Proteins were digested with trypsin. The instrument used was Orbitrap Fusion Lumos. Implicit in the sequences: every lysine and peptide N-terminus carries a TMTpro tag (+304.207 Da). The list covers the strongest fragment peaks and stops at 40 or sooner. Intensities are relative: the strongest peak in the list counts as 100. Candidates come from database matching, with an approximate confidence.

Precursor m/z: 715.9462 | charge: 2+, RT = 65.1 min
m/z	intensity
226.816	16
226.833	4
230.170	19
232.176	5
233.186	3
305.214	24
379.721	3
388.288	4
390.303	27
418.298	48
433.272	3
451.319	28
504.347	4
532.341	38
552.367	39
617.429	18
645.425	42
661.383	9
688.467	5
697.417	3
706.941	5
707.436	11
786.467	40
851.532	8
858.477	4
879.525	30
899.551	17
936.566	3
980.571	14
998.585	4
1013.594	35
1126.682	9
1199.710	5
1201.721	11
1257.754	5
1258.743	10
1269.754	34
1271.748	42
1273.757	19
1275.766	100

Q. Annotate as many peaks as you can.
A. 305.214 = intact tag, 390.303 = a1, 418.298 = b1, 451.319 = y1, 504.347 = a2, 532.341 = b2, 552.367 = y2, 617.429 = a3, 645.425 = b3, 697.417 = y3-H2O, 706.941 = p-H2O^2, 707.436 = p-NH3^2, 786.467 = y4, 851.532 = a5, 879.525 = b5, 899.551 = y5, 980.571 = b6, 1013.594 = y6

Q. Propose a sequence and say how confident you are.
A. INLAYTK (prob. 0.98)

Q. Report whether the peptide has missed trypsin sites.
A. There are none.

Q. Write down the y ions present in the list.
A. y1, y2, y4, y5 and y6.

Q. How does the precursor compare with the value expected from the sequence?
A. The calculated m/z is 715.9468, so the error is -0.8 ppm.

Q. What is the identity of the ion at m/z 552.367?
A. The signal at m/z 552.367 corresponds to y2, namely the last 2 residues (TK), charge 1+.